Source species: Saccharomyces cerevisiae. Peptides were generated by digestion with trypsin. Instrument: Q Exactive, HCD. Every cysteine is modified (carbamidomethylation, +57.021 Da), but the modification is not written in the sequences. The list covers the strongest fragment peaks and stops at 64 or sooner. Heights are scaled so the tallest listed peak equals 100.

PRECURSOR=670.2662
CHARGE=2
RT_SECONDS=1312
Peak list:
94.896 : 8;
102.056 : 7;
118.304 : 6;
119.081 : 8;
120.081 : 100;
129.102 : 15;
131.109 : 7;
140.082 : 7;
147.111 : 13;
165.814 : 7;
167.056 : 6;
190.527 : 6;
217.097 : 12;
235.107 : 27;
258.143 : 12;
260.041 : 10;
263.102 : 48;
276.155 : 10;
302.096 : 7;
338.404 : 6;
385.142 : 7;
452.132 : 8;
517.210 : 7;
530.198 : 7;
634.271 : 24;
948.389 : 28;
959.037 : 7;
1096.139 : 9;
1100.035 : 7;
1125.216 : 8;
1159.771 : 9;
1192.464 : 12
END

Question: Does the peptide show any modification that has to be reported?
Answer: No modification to report.

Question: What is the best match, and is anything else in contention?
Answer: FDEGEQNEDEK (high)

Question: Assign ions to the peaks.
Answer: 120.081 [immonium F], 263.102 [b2], 948.389 [y8], 235.107 [a2], 634.271 [y5], 129.102 [y1-H2O], 147.111 [y1], 1192.464 [y10], 258.143 [y2-H2O], 276.155 [y2], 302.096 [int(DEG)], 102.056 [immonium E]

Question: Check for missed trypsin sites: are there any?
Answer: The peptide contains none.

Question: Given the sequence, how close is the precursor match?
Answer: The calculated m/z is 670.2679, so the error is -2.5 ppm.

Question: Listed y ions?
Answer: y1, y2, y5, y8 and y10.

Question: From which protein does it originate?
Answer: M-phase phosphoprotein 6 homolog (MPP6, P53725), residues 129 to 139.